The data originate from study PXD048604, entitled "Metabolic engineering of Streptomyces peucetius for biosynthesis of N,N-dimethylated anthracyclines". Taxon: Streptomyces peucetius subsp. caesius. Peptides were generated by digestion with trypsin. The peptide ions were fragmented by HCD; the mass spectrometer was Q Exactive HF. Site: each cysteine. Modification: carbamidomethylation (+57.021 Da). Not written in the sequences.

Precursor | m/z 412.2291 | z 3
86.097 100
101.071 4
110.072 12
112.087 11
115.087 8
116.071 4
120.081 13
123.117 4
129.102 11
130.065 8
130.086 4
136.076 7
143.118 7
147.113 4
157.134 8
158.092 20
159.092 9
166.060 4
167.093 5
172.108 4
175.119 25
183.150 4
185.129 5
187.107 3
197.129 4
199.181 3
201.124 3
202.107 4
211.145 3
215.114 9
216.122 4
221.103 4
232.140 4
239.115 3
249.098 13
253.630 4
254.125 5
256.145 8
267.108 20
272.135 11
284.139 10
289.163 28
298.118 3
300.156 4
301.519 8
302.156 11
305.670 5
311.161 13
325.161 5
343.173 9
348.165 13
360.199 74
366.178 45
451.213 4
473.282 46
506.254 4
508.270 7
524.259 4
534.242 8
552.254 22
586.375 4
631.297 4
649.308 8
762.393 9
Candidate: EHVWPLIAGGR
Probability correct: 0.99
Modified residues: none
Precursor error: +2.9 ppm
Intensity explained: 75%
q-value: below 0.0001
Measured neutral mass: 1233.665 Da
Stretches of unproven order: E1-H2
Ions assigned:
86.10 Imm-L/I
110.07 Imm-H
112.09 Imm-R-NH3
157.13 internal-IA-CO
158.09 y1-NH3
159.09 Imm-W
175.12 y1
183.15 internal-PL-CO
185.13 internal-IA
211.15 internal-PL
215.11 y2-NH3
232.14 y2
239.12 a2
249.10 b2-H2O
256.15 internal-WP-CO
267.11 b2
272.14 y3-NH3
284.14 internal-WP
289.16 y3
325.16 b5++
343.17 y4-NH3
348.17 b3-H2O
360.20 y4
366.18 b3
473.28 y5
524.26 a4
534.24 b4-H2O
552.25 b4
631.30 b5-H2O
649.31 b5
762.39 b6